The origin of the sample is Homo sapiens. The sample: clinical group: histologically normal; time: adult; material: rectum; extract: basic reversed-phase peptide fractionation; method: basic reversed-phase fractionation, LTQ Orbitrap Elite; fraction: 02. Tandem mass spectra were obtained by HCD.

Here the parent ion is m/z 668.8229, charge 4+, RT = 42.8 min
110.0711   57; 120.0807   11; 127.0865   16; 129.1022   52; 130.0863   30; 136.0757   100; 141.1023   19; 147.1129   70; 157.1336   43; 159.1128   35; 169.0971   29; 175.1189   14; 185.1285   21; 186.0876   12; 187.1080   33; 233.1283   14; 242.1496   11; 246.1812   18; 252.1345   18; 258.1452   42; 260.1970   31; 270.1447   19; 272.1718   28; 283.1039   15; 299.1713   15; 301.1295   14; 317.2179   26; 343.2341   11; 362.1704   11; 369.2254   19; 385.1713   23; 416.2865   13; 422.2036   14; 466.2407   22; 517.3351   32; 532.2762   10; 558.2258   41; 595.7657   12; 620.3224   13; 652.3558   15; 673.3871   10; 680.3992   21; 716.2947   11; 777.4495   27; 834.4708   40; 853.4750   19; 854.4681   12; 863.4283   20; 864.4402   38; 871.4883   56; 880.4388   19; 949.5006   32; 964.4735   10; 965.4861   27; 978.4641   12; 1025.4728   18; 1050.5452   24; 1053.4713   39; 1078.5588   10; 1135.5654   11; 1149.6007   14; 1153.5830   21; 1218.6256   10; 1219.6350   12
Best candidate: RDNGDGTHTVHYTPATDGPYTVAVK
Probability correct: 99%
Explained intensity: 56%; Bonds covered: 15 of 24; Protein match: Filamin-C (FLNC, Q14315); Position in protein: 1494-1518; Taxon: Homo sapiens; Precursor neutral mass: 2671.262 Da; Order not fixed by the main ion series: R1-D5, G6-T7, H8-V10, Y12-T13, P14-A15
Fragment ions: {"110.07": "imm(H)", "129.10": "y1-H2O", "130.09": "y1-NH3", "136.08": "imm(Y)", "141.10": "int. PA-CO", "147.11": "y1", "159.11": "y3++", "169.10": "int. PA", "246.18": "y2", "252.13": "int. TPA-H2O", "270.14": "int. TPA", "301.13": "int. HY", "317.22": "y3", "362.17": "int. YTP", "385.17": "int. PATD", "416.29": "y4", "517.34": "y5", "532.28": "int. PYTVA", "558.23": "b5", "595.77": "b11++", "680.40": "y6", "716.29": "b7", "777.45": "y7", "834.47": "y8", "949.50": "y9", "1025.47": "a10", "1050.55": "y10", "1053.47": "b10", "1218.63": "y12", "1219.64": "y12 isotope"}